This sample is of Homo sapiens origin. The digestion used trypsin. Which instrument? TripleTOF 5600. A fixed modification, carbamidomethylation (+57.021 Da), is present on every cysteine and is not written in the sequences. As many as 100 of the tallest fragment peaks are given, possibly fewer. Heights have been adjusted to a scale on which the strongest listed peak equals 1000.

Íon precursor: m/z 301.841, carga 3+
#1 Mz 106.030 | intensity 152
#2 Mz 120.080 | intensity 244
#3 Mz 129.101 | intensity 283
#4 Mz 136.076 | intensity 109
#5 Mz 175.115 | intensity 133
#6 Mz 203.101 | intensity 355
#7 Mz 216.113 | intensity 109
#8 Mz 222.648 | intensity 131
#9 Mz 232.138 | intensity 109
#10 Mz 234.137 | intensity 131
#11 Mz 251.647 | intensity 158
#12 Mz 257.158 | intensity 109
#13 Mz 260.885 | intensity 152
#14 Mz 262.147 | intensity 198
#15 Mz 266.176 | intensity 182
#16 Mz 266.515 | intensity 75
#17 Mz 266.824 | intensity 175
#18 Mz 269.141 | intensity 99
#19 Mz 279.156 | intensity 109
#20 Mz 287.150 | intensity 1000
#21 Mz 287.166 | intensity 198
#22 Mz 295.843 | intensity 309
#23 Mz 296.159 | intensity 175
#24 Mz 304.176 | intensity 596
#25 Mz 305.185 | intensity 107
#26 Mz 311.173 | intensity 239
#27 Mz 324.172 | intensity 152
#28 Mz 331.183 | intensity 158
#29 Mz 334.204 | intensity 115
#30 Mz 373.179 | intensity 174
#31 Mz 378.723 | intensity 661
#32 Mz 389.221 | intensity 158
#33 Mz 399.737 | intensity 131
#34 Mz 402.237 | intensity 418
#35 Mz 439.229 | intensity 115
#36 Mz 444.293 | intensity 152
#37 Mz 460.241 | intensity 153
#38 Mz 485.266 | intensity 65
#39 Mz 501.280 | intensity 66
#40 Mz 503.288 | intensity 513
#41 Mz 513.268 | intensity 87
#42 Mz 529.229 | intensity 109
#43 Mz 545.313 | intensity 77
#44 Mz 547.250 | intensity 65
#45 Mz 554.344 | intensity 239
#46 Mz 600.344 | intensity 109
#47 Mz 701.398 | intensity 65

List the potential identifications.
FRPTAKPS
How sure: 99%
Other contenders: none

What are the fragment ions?
- y2, 203.10
- y4, 402.24
- y5, 503.29
- y6, 600.34
- y7^2, 378.72
- b2, 304.18
- b4^2, 251.65
- b5^2, 287.17
- b6, 701.40
- b7^2, 399.74
- y5-H2O, 485.27
- b2-NH3, 287.15
- precursor-H2O^3, 295.84
- precursor-NH3^3, 296.16
- imm(F), 120.08

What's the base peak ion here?
For m/z 287.150, the assignment is b2-NH3: the first 2 residues (FR), charge 1+ after loss of ammonia.